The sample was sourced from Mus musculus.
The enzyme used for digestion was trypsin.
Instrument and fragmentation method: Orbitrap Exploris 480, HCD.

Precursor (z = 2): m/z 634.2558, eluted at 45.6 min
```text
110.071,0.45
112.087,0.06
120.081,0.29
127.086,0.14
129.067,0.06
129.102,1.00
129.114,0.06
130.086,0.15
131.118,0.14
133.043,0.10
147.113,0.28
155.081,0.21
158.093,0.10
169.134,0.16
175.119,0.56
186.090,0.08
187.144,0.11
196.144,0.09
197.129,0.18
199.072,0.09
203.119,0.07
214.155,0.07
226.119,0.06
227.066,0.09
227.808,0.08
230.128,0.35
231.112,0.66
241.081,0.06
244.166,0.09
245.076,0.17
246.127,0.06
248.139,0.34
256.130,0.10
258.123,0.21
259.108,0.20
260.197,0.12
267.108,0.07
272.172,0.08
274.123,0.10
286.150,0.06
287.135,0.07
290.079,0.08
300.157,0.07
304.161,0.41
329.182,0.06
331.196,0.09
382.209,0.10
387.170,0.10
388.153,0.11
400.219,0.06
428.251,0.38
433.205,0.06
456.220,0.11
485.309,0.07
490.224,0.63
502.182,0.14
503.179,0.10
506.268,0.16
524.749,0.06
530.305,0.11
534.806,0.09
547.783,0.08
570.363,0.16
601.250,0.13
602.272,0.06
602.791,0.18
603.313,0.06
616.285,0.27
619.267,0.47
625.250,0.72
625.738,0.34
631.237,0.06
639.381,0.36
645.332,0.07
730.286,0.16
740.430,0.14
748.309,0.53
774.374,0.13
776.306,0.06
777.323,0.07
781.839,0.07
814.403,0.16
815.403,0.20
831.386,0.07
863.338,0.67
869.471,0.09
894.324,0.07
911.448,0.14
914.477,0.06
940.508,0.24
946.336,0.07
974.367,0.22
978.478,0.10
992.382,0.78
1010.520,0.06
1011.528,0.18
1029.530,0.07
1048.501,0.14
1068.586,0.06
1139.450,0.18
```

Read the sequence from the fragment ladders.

The precursor ion (m/z 634.2558, charge 2+) has a neutral mass of 1266.497 Da.

y ions in order from the C-terminus, measured from water plus a proton (19.018):
y1 175.119: +156.101 = R
y2 304.161: +129.042 = E
y3 433.205: +129.044 = E
y4 490.224: +57.019 = G
y5 619.267: +129.043 = E
y6 748.309: +129.042 = E
y7 863.338: +115.029 = D
y8 992.382: +129.044 = E
y9 1139.450: +147.068 = F
Mass difference, last y ion to MH+: 128.05 = Q

The match is QFEDEEGEER (calculated mass 1266.500 Da).

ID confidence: 99%
Matched peaks:
m/z 112.087: immonium R-NH3
m/z 120.081: immonium F
m/z 129.114: immonium R
m/z 158.093: y1-NH3
m/z 175.119: y1
m/z 227.066: ED-H2O internal
m/z 245.076: ED internal
m/z 248.139: a2
m/z 258.123: b2-H2O
m/z 259.108: b2-NH3
m/z 286.150: y2-H2O
m/z 287.135: y2-NH3
m/z 304.161: y2
m/z 387.170: b3-H2O
m/z 388.153: b3-NH3
m/z 433.205: y3
m/z 490.224: y4
m/z 503.179: b4-NH3
m/z 619.267: y5
m/z 625.250: precursor-H2O²⁺
m/z 625.738: precursor-NH3²⁺
m/z 631.237: b5-H2O
m/z 748.309: y6
m/z 863.338: y7
m/z 946.336: b8-H2O
m/z 974.367: y8-H2O
m/z 992.382: y8
m/z 1139.450: y9